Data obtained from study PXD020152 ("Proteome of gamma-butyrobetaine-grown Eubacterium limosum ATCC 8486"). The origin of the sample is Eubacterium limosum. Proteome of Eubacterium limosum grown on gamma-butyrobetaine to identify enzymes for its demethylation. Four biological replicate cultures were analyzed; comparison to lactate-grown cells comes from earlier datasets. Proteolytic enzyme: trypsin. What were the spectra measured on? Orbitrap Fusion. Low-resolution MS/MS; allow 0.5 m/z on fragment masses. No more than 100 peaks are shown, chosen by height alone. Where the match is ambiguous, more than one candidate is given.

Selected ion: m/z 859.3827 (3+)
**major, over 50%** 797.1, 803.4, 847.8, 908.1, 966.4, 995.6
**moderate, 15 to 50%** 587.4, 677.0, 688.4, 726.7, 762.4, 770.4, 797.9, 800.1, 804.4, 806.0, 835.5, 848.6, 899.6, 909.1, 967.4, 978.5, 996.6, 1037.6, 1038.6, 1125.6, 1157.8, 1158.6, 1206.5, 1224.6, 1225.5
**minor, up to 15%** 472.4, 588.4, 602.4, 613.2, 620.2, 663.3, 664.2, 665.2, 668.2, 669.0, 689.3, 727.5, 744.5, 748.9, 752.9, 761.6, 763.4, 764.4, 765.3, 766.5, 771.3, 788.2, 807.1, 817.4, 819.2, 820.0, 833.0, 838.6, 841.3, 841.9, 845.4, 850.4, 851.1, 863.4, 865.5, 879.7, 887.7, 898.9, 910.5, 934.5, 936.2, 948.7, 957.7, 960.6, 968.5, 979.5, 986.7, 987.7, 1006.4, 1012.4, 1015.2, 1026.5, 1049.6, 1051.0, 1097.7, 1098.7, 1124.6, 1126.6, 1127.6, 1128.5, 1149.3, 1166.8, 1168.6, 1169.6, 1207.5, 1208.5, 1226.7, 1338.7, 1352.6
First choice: LMDTSDVTDFVNNSAYDTPDLDK
Confidence: 0.99
Formula: C109H166N26O44S
Precursor error: -0.4 ppm
Intensity explained: 58%
Bond coverage: 15 of 22
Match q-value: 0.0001
Neutral mass: 2575.126 Da
Explained peaks:
* 587.4 = y5
* 688.4 = y6 +T
* 803.4 = y7 +D
* 966.4 = y8 +Y
* 1037.6 = y9 +A
* 1124.6 = y10 +S
* 1352.6 = y12 +NN
* 677.0 = y12^2
* 800.1 = y14^2 +FV
* 908.1 = y16^2 +TD
* 957.7 = y17^2 +V
* 1015.2 = y18^2 +D
* 1166.8 = y21^2 +DTS
* 663.3 = b6
* 762.4 = b7 +V
* 863.4 = b8 +T
* 978.5 = b9 +D
* 1125.6 = b10 +F
* 1224.6 = b11 +V
* 1338.7 = b12 +N
* 770.4 = b14^2 +NS
* 806.0 = b15^2 +A
* 887.7 = b16^2 +Y
* 995.6 = b18^2 +DT
* 472.4 = y4-18
* 845.4 = b8-18
* 761.6 = b14-18^2
* 797.1 = b15-18^2
* 936.2 = b17-18^2
* 986.7 = b18-18^2
* 588.4 = y5 iso1
* 689.3 = y6 iso1
* 763.4 = b7 iso1
* 804.4 = y7 iso1
* 967.4 = y8 iso1
* 979.5 = b9 iso1
* 1038.6 = y9 iso1
* 1126.6 = b10 iso1
* 1225.5 = b11 iso1